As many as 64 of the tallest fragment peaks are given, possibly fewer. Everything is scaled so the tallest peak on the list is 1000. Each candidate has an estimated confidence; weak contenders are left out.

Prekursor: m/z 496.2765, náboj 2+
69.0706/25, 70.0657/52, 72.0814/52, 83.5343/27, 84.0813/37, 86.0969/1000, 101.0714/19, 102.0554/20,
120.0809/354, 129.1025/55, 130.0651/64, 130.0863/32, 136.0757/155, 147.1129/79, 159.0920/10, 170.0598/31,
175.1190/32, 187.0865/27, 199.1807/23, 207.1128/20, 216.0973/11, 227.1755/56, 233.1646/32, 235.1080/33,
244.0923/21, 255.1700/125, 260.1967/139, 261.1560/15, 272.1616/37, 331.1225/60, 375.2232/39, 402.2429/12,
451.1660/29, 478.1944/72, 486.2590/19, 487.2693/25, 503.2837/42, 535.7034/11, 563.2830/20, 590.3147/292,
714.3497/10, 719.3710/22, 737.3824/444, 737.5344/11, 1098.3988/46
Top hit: [Formyl]-IIFSQDLK
Confidence in the match: 0.85
Lower-ranked matches: none found
Modified residues: formylation on the N-terminus
Theoretical neutral mass: 990.5386 Da
Intensity explained: 81%
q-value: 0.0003
Order taken from the database: I1-I2
What each peak is:
* 84.0813 = imm K-NH3
* 86.0969 = imm L/I
* 101.0714 = imm Q
* 120.0809 = imm F
* 129.1025 = y1-H2O
* 130.0863 = y1-NH3
* 147.1129 = y1
* 207.1128 = internal FS-CO
* 216.0973 = internal SQ
* 227.1755 = a2
* 235.1080 = internal FS
* 244.0923 = internal QD
* 255.1700 = b2
* 260.1967 = y2
* 331.1225 = internal SQD
* 375.2232 = y3
* 402.2429 = b3
* 478.1944 = internal FSQD
* 486.2590 = y4-NH3
* 487.2693 = prec-H2O++
* 503.2837 = y4
* 590.3147 = y5
* 714.3497 = b6-H2O
* 719.3710 = y6-H2O
* 737.3824 = y6

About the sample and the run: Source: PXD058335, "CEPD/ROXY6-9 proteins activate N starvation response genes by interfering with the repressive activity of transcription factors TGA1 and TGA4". This sample is of Arabidopsis thaliana origin. Roots labeled with 150 µM biotin for 1 h; streptavidin bead enrichment of biotinylated proteins, SDS-PAGE in-gel trypsin digest, C18 StageTip cleanup; nanoLC-MS/MS on Q Exactive HF, DDA top10 HCD. The sample: strain: Col-0; material: root; treatment: biotin 150 µM, 1 h; extract: streptavidin pull-down of biotinylated proteins. Digestion: trypsin. The experiment used Q Exactive HF as its mass spectrometer. Multiply charged fragments may be listed at their singly charged m/z, since the data were charge-deconvoluted.